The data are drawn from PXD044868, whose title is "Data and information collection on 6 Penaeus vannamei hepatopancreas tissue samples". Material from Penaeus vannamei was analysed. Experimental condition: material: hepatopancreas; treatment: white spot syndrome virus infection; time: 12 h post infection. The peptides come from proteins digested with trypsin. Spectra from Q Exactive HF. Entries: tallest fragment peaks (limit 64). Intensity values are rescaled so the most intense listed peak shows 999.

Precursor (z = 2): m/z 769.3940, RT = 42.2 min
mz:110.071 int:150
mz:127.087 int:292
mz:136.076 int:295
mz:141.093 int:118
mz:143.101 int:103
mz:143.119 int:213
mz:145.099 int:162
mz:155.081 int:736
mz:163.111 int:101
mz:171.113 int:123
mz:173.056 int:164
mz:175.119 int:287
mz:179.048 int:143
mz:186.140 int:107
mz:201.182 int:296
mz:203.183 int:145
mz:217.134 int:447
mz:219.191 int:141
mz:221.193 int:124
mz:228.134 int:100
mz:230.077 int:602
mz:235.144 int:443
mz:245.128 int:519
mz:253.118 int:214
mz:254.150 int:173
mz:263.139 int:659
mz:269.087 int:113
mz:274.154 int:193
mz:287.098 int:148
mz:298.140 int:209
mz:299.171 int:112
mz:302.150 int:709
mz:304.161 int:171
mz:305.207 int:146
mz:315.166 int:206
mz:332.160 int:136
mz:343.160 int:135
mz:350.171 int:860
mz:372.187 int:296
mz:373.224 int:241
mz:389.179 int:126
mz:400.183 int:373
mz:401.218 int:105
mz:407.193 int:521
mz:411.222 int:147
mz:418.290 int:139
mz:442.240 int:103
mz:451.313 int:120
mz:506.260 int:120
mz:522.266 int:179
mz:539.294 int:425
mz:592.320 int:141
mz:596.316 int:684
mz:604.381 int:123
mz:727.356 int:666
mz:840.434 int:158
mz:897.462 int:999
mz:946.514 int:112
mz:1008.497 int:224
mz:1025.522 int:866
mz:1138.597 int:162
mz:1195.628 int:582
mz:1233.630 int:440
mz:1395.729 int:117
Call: DGGIGIQGIMGPP[+15.9949]GPR 0.90; or DGGIGIQGIMGPPGP[+15.9949]R 0.05
These differ only in where the modification sits.
Formula: C65H108N20O21S
Explained intensity: 40%
Bond coverage: 12 of 15
From protein: Fibril-forming collagen alpha chain-like (C7M84_006818, A0A423TE44)
Residues: 1370-1385
Observed mass: 1536.773 Da
Marked peaks, taking the likeliest candidate: y_1 +R 175.119 | y_4 +P[+15.9949]GP 442.240 | y_5 +P 539.294 | y_6 +G 596.316 | y_7 +M 727.356 | y_8 +I 840.434 | y_9 +G 897.462 | y_10 +Q 1025.522 | y_11 +I 1138.597 | y_12 +G 1195.628 | b_2 +DG 173.056 | b_3 +G 230.077 | b_4 +I 343.160 | b_5 +G 400.183 | y_5-NH3 522.266 | y_10-NH3 1008.497 | a_4 315.166 | a_5 372.187 | int(GGI) 228.134 | int(GIQ) 299.171